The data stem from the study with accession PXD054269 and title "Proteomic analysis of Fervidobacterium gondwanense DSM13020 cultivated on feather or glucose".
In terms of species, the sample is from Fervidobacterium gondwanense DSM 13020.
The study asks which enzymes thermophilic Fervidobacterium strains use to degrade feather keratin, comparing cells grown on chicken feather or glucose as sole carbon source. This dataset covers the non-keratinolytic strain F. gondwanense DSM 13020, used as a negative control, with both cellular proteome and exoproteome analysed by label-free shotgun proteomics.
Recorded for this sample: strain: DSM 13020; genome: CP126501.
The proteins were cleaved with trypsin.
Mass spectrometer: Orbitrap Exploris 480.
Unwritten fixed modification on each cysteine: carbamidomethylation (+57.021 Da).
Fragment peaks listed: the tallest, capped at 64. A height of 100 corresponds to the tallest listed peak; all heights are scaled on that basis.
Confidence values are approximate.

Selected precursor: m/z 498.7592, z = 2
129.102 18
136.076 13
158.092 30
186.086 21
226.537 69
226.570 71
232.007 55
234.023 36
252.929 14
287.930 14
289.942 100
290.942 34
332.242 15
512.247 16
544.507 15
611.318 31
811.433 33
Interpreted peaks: imm Y = 136.076 | a2 = 158.092 | b2 = 186.086 | y4 = 512.247 | y5 = 611.318 | y7 = 811.433
Proposed peptide: NASIVSSYR [0.90]
Mods: none
Chemical formula: C42H69N13O15
Calculated monoisotopic mass: 995.5036 Da
Source protein: PQQ-like domain-containing protein (SAMN02745226_00629, A0A1M7S847)
Neutral mass: 995.504 Da
Residues the ladder does not order: N1-A2, S3-I4, S6-R9